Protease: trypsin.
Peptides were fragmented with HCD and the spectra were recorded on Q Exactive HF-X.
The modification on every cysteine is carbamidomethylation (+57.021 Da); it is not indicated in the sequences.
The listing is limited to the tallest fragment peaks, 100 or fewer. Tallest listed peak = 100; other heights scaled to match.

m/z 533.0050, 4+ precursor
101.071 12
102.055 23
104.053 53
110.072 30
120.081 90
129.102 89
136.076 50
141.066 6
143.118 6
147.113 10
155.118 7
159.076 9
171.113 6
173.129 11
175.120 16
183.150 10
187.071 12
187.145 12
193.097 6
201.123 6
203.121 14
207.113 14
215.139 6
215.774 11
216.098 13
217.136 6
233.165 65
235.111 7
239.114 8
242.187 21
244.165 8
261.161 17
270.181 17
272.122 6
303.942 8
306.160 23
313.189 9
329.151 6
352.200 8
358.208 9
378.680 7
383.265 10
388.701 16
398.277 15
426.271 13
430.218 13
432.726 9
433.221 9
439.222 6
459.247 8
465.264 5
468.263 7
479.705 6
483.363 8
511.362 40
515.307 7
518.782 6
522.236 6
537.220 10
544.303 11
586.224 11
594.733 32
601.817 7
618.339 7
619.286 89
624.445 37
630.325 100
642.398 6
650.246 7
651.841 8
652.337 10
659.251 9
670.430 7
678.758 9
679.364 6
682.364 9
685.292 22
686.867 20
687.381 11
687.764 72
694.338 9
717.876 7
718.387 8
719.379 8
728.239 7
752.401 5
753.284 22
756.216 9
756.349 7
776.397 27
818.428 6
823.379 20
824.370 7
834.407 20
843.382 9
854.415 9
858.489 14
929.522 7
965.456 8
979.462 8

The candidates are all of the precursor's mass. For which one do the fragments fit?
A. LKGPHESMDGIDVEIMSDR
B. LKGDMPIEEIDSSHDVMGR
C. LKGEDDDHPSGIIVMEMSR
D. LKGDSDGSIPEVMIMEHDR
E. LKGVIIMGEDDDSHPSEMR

E, LKGVIIMGEDDDSHPSEMR. Matches (b and y ions) = 2 for A, 2 for B, 4 for C, 2 for D and 17 for E.

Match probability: 0.99
Fragment assignments: 175.120 y1+; 306.160 y2+; 522.236 y4+; 619.286 y5+; 756.349 y6+; 378.680 y6++; 843.382 y7+; 479.705 y8++; 537.220 y9++; 594.733 y10++; 659.251 y11++; 687.764 y12++; 753.284 y13++; 242.187 b2+; 398.277 b4+; 511.362 b5+; 624.445 b6+; 586.224 y10-NH3++; 650.246 y11-H2O++; 678.758 y12-H2O++; 483.363 a5+; 270.181 GVI internal; 383.265 GVII internal; 102.055 Imm-E; 104.053 Imm-M; 110.072 Imm-H